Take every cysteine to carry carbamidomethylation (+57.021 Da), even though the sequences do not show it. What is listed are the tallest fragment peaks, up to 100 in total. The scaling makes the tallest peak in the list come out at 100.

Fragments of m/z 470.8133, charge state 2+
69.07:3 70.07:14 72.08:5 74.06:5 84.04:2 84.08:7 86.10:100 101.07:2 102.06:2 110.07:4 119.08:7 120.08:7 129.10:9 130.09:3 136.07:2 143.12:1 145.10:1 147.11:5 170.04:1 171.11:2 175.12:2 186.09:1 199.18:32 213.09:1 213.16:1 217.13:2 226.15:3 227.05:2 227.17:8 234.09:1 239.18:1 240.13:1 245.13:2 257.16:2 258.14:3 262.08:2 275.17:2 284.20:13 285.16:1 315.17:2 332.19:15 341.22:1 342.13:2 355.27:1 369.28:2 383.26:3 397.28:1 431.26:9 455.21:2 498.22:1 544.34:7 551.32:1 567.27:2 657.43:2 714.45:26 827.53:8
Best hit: ILGLLVGQK (confidence 0.99)
Modified residues: none; Elemental formula: C44H81N11O11; Error: +0.4 ppm; Share of listed intensity explained: 79%; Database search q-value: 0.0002; Measured neutral mass: 939.612 Da; Residues the ladder does not order: none
Ion assignments: immonium L/I = 86.10 | a2 = 199.18 | y7 = 714.45 | y3 = 332.19 | b3 = 284.20 | y1-H2O = 129.10 | y4 = 431.26 | b2 = 227.17 | y8 = 827.53 | y5 = 544.34 | immonium K-NH3 = 84.08 | y1 = 147.11 | immonium V = 72.08 | y2-NH3 = 258.14 | int(GLLV) = 383.26 | y1-NH3 = 130.09 | int(LG) = 171.11 | y2 = 275.17 | immonium Q = 101.07 | immonium Q-NH3 = 84.04 | y6 = 657.43 | a4 = 369.28 | y3-NH3 = 315.17 | y2-H2O = 257.16 | int(GQ) = 186.09 | int(LV) = 213.16 | b4 = 397.28 | int(LG-CO) = 143.12 | int(VGQ) = 285.16

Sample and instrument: Species listed for the study: Aedes aegypti and Dengue virus. The protein sample was treated with trypsin for digestion.